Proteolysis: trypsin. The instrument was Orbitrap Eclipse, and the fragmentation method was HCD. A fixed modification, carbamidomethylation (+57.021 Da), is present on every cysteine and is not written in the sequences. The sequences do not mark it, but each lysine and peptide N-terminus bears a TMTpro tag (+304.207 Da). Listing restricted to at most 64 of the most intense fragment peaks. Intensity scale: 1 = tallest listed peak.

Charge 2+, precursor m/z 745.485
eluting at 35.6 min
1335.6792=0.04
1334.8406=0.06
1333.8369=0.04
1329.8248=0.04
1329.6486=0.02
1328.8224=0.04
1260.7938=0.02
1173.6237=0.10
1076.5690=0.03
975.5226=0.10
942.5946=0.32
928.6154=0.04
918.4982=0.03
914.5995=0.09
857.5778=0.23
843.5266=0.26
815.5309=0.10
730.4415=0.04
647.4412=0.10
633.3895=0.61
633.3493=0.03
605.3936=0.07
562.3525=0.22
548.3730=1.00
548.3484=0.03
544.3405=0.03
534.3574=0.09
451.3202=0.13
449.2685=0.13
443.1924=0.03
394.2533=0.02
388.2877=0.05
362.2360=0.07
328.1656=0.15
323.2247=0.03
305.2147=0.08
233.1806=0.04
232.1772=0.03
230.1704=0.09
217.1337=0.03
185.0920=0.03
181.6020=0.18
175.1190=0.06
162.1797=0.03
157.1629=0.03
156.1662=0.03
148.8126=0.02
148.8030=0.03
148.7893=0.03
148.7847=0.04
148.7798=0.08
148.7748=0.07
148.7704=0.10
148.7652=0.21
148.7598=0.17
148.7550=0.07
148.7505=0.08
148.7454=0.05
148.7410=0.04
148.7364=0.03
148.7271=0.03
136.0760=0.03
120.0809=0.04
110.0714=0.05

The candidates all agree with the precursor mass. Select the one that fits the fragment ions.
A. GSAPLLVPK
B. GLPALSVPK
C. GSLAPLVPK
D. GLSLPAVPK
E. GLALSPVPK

C
b and y ions matched to peaks: 8 for A, 6 for B, 12 for C, 9 for D and 6 for E.

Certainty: 0.99
Peak identities: 305.2147 is intact tag | 362.2360 is b1 | 449.2685 is b2 | 451.3202 is y1 | 534.3574 is a3 | 544.3405 is b3-H2O | 548.3730 is y2 | 562.3525 is b3 | 605.3936 is a4 | 633.3895 is b4 | 647.4412 is y3 | 730.4415 is b5 | 815.5309 is a6 | 843.5266 is b6 | 857.5778 is y5 | 914.5995 is a7 | 928.6154 is y6 | 942.5946 is b7